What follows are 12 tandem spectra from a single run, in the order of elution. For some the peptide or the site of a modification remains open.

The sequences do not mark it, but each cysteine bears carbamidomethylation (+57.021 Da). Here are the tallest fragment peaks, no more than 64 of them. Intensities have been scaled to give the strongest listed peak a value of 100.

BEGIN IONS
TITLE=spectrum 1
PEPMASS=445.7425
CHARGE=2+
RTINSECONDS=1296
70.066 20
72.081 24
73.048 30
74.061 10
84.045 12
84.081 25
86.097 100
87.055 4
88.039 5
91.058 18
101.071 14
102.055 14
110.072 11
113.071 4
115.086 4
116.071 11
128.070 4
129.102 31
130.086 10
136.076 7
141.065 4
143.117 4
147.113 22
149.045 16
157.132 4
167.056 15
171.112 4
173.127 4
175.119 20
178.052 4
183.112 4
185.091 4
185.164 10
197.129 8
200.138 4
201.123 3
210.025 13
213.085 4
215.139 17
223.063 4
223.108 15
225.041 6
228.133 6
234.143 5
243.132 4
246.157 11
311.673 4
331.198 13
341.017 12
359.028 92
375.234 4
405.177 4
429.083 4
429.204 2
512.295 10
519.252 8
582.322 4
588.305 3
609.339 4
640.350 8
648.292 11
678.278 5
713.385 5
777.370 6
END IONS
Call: INQIQM(ox)K, 0.40 / other, 0.60
Fragment assignments: 147.113 -> y1+, 228.133 -> b2+, 129.102 -> y1-H2O+, 130.086 -> y1-NH3+, 405.177 -> y3-NH3+, 200.138 -> a2+, 84.045 -> imm Q-NH3, 84.081 -> imm K-NH3, 86.097 -> imm L/I, 87.055 -> imm N, 101.071 -> imm Q

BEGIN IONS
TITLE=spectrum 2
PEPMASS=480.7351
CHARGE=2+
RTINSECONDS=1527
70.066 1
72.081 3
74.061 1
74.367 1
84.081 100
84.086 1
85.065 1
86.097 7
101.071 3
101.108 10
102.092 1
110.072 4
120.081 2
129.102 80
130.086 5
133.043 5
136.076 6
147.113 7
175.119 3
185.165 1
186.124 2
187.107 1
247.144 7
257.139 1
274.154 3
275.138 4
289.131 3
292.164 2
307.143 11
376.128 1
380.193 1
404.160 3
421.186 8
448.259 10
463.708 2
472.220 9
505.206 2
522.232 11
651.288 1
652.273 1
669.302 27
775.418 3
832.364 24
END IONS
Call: KYFTNCK, 0.99
Chemical formula: C43H65N11O12S
Error: +2.2 ppm
Cleavages seen: 6 of 6
Fragment assignments: 147.113 -> y1+, 307.143 -> y2+, 421.186 -> y3+, 522.232 -> y4+, 669.302 -> y5+, 832.364 -> y6+, 292.164 -> b2+, 129.102 -> y1-H2O+, 130.086 -> y1-NH3+, 289.131 -> y2-H2O+, 404.160 -> y3-NH3+, 505.206 -> y4-NH3+, 651.288 -> y5-H2O+, 652.273 -> y5-NH3+, 274.154 -> b2-H2O+, 275.138 -> b2-NH3+, 101.108 -> a1+, 472.220 -> parent-NH3++, 376.128 -> internal TNC, 74.061 -> imm T, 84.081 -> imm K-NH3, 120.081 -> imm F, 133.043 -> imm C(cam), 136.076 -> imm Y

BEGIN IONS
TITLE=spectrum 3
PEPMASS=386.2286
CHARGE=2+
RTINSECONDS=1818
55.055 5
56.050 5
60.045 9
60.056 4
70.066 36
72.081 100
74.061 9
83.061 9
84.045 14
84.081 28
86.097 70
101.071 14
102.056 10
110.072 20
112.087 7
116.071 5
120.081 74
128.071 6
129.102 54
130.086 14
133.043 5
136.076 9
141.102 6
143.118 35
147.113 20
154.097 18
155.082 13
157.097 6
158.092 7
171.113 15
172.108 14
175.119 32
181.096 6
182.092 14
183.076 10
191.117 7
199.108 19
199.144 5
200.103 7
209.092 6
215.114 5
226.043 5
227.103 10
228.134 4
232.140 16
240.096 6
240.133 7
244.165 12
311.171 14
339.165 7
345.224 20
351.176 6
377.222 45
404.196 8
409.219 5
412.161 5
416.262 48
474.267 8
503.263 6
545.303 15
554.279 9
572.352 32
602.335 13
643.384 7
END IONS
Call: QAGVAIGR, 0.99
Chemical formula: C32H58N12O10
Error: +3.6 ppm
Cleavages seen: 6 of 7
Fragment assignments: 175.119 -> y1+, 232.140 -> y2+, 345.224 -> y3+, 416.262 -> y4+, 572.352 -> y6+, 643.384 -> y7+, 200.103 -> b2+, 158.092 -> y1-NH3+, 215.114 -> y2-NH3+, 182.092 -> b2-H2O+, 183.076 -> b2-NH3+, 240.096 -> b3-NH3+, 339.165 -> b4-NH3+, 409.219 -> b5-H2O+, 101.071 -> a1+, 172.108 -> a2+, 377.222 -> parent-H2O++, 129.102 -> internal GV-CO, 143.118 -> internal VA-CO, 157.097 -> internal GV, 171.113 -> internal VA, 228.134 -> internal AGV, 72.081 -> imm V, 84.045 -> imm Q-NH3, 86.097 -> imm L/I, 112.087 -> imm R-NH3

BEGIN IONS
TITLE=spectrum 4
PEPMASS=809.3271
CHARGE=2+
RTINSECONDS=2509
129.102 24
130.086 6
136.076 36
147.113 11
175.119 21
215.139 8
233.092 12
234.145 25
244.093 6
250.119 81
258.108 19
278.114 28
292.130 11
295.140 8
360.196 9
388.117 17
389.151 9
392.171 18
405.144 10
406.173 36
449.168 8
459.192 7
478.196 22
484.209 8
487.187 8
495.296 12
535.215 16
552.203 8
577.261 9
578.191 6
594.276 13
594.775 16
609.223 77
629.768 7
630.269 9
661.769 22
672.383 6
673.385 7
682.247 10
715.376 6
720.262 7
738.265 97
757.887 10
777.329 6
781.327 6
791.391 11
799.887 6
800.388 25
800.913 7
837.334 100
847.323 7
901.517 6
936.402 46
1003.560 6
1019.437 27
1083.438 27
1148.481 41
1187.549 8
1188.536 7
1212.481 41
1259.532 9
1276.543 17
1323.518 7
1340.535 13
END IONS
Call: NYQEM(ox)VVEGCGCR, 0.99
Chemical formula: C63H100N20O24S3
Error: +0.9 ppm
Cleavages seen: 10 of 12
Fragment assignments: 175.119 -> y1+, 392.171 -> y3+, 552.203 -> y4+, 609.223 -> y5+, 738.265 -> y6+, 837.334 -> y7+, 936.402 -> y8+, 1083.438 -> y9+, 1212.481 -> y10+, 1340.535 -> y11+, 278.114 -> b2+, 406.173 -> b3+, 535.215 -> b4+, 682.247 -> b5+, 720.262 -> y6-H2O+, 1019.437 -> y9-CH4SO+, 1148.481 -> y10-CH4SO+, 1276.543 -> y11-CH4SO+, 1323.518 -> y11-NH3+, 661.769 -> y11-H2O++, 250.119 -> a2+, 777.329 -> parent-CH4SO++, 258.108 -> internal QE, 292.130 -> internal YQ, 405.144 -> internal QEM(ox), 136.076 -> imm Y

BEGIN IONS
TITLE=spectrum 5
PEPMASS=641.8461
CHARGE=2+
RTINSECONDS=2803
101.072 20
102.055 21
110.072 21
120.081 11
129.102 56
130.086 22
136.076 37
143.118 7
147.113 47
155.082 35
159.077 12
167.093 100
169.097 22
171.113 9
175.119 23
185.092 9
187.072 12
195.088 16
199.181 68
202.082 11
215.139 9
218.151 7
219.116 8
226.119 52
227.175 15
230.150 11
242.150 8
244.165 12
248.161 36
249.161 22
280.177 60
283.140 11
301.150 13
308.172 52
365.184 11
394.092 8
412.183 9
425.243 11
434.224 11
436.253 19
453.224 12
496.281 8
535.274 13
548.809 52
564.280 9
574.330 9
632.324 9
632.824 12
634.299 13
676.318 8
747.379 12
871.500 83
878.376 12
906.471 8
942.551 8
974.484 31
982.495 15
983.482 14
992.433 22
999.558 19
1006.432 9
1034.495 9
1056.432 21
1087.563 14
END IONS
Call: no confident match

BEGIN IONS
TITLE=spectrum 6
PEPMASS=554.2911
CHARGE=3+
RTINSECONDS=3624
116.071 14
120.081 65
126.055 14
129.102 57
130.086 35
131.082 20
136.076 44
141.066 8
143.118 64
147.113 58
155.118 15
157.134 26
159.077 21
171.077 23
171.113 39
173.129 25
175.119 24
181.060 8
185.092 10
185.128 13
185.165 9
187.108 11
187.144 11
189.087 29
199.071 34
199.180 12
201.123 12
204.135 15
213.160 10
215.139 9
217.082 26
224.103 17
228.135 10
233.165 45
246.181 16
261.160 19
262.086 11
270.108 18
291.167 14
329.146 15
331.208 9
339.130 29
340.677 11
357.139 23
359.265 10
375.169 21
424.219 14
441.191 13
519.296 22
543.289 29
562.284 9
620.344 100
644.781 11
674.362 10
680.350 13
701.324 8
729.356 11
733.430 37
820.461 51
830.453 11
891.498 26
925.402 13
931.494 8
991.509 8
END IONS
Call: no peptide assigned

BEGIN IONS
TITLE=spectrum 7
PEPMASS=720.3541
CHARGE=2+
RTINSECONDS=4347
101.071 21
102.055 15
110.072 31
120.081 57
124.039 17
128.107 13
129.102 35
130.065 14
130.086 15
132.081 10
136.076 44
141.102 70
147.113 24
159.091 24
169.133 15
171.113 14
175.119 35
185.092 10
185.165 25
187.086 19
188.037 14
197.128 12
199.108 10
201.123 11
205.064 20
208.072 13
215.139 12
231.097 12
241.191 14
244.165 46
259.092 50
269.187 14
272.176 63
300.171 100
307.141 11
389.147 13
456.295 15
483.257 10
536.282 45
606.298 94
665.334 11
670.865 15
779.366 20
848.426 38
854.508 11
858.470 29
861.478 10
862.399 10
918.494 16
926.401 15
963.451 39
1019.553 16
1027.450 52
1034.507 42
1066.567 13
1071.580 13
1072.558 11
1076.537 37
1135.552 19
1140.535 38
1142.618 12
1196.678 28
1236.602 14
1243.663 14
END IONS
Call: LWITM(ox)NEPYTR, 0.99
Chemical formula: C65H98N16O19S
Error: +1.5 ppm
Cleavages seen: 6 of 10
Fragment assignments: 175.119 -> y1+, 536.282 -> y4+, 779.366 -> y6+, 926.401 -> y7+, 1027.450 -> y8+, 1140.535 -> y9+, 300.171 -> b2+, 862.399 -> y7-CH4SO+, 963.451 -> y8-CH4SO+, 1076.537 -> y9-CH4SO+, 272.176 -> a2+, 102.055 -> imm E, 136.076 -> imm Y, 159.091 -> imm W

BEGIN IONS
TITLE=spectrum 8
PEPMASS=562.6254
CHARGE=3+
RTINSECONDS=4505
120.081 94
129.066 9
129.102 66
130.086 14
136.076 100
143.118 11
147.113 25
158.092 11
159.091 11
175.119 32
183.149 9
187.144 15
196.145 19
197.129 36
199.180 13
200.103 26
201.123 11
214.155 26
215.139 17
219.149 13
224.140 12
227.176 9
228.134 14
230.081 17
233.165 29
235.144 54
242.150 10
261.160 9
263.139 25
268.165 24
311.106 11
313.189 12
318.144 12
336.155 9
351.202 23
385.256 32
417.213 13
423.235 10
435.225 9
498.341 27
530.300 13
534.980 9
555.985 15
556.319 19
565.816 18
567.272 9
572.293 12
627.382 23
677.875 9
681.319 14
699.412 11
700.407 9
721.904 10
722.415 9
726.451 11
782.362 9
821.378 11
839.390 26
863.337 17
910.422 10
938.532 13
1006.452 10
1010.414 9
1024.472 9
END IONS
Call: none found
Part of the spectrum fits: QLAQIKEM(ox)VELPLR, 3+, precursor 561.99. Ions: 175.119 -> y1+, 242.150 -> b2+, 313.189 -> b3+, 385.256 -> y3+, 498.341 -> y4+, 627.382 -> y5+, 726.451 -> y6+

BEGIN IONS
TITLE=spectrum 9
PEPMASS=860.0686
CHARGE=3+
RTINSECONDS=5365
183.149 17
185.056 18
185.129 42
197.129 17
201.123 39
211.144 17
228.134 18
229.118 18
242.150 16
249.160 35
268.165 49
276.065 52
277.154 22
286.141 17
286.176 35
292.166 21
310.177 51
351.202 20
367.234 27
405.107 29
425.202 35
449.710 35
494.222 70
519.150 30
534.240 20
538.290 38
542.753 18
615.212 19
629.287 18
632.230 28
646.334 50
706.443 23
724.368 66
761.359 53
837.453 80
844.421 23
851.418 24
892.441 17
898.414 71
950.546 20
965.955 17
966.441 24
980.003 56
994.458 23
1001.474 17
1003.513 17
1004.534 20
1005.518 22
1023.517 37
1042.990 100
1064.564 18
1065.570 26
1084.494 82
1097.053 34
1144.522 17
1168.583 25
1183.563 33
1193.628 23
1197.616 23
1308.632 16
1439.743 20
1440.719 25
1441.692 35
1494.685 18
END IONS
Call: KYSDPGPVYDCLVWHDGEVWR, 0.99
Chemical formula: C118H164N30O34S
Error: +3.6 ppm
Cleavages seen: 10 of 20
Fragment assignments: 646.334 -> y5+, 761.359 -> y6+, 898.414 -> y7+, 449.710 -> y7++, 1084.494 -> y8+, 542.753 -> y8++, 1183.563 -> y9+, 965.955 -> y15++, 994.458 -> y16++, 1042.990 -> y17++, 292.166 -> b2+, 494.222 -> b4+, 844.421 -> b8+, 1494.685 -> b13+, 534.240 -> y8-NH3++, 351.202 -> a3+, 286.141 -> internal GEV

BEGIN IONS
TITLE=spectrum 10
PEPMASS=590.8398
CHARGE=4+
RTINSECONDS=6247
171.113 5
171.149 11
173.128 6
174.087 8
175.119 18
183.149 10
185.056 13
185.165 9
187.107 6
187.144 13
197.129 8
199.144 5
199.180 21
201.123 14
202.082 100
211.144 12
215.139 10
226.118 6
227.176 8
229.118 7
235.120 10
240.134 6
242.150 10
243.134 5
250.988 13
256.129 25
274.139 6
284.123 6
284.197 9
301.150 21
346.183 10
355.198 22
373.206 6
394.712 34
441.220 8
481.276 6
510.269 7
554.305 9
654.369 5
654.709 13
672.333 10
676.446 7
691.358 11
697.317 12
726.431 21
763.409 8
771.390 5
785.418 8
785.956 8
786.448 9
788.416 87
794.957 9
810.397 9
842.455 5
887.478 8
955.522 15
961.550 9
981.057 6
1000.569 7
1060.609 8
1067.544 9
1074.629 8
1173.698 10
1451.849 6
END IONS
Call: SNVVSSVVHPLLQLVPHLHER, 0.99
Chemical formula: C106H174N32O29
Error: +7.5 ppm
Cleavages seen: 12 of 20
Fragment assignments: 175.119 -> y1+, 441.220 -> y3+, 554.305 -> y4+, 691.358 -> y5+, 346.183 -> y5++, 788.416 -> y6+, 394.712 -> y6++, 887.478 -> y7+, 1000.569 -> y8+, 1451.849 -> y12+, 726.431 -> y12++, 794.957 -> y13++, 981.057 -> y17++, 654.369 -> y17+++, 202.082 -> b2+, 301.150 -> b3+, 771.390 -> y6-NH3+, 785.956 -> y13-H2O++, 786.448 -> y13-NH3++, 185.056 -> b2-NH3+, 284.123 -> b3-NH3+, 174.087 -> a2+, 171.149 -> internal VV-CO, 183.149 -> internal PL-CO, 187.107 -> internal VS, 197.129 -> internal VP, 199.144 -> internal VV, 199.180 -> internal LL-CO, 211.144 -> internal PL, 227.176 -> internal LL, 235.120 -> internal HP, 242.150 -> internal LQ, 256.129 -> internal VSS-H2O, 274.139 -> internal VSS, 373.206 -> internal VVSS

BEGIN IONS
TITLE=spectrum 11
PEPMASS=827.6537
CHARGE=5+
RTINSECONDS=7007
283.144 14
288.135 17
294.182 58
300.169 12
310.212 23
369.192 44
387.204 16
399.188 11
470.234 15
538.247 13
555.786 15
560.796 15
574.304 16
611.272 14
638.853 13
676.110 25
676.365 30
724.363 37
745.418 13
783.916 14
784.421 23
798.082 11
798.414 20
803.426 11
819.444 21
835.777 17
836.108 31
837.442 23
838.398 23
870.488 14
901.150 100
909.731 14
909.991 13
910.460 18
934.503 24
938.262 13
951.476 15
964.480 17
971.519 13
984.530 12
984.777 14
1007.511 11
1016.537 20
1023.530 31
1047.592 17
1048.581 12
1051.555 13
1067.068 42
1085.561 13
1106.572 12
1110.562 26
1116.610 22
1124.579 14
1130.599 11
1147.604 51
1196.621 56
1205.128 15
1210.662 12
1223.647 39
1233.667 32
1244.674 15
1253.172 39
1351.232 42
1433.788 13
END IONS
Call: VTWLAETTHALPIPVICVTYEHLITKPVLGKDEDFK, 0.90
Chemical formula: C192H301N45O54S
Error: +9.9 ppm
Cleavages seen: 16 of 35
Fragment assignments: 294.182 -> y2+, 538.247 -> y4+, 838.398 -> y7+, 951.476 -> y8+, 1147.604 -> y10+, 574.304 -> y10++, 745.418 -> y13++, 870.488 -> y15++, 1016.537 -> y17++, 1067.068 -> y18++, 1116.610 -> y19++, 1196.621 -> y20++, 798.082 -> y20+++, 1253.172 -> y21++, 835.777 -> y21+++, 1351.232 -> y23++, 901.150 -> y23+++, 387.204 -> b3+, 1110.562 -> b10+, 555.786 -> b10++, 1223.647 -> b11+, 1433.788 -> b13+, 369.192 -> b3-H2O+, 288.135 -> internal TW, 300.169 -> internal WL, 310.212 -> internal IPV, 798.414 -> y20+++ M+1, 836.108 -> y21+++ M+1

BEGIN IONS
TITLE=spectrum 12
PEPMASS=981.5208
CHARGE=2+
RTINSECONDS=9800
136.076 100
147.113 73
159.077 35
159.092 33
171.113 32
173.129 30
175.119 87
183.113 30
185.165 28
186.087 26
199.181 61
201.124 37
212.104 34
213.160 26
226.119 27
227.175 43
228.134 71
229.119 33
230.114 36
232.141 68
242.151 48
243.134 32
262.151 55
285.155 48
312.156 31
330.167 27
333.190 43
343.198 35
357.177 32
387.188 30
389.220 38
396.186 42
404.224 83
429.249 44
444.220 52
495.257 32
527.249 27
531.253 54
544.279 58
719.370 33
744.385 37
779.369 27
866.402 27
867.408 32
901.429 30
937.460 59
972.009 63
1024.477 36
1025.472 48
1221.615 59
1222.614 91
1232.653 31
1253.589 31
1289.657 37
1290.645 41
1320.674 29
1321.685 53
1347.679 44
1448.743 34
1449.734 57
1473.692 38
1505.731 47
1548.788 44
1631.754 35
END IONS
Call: unidentified
Part of the spectrum fits: QGVQVQVSTSNISSLEGAR, 2+, precursor 980.52. Ions: 175.119 -> y1+, 186.087 -> b2+, 285.155 -> b3+, 719.370 -> y7+, 1221.615 -> y12+, 1320.674 -> y13+, 1448.743 -> y14+

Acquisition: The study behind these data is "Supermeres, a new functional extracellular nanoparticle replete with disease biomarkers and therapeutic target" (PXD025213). In terms of species, the sample is from Homo sapiens. Enzyme used for proteolysis: trypsin. Instrument and fragmentation method: Q Exactive Plus, HCD.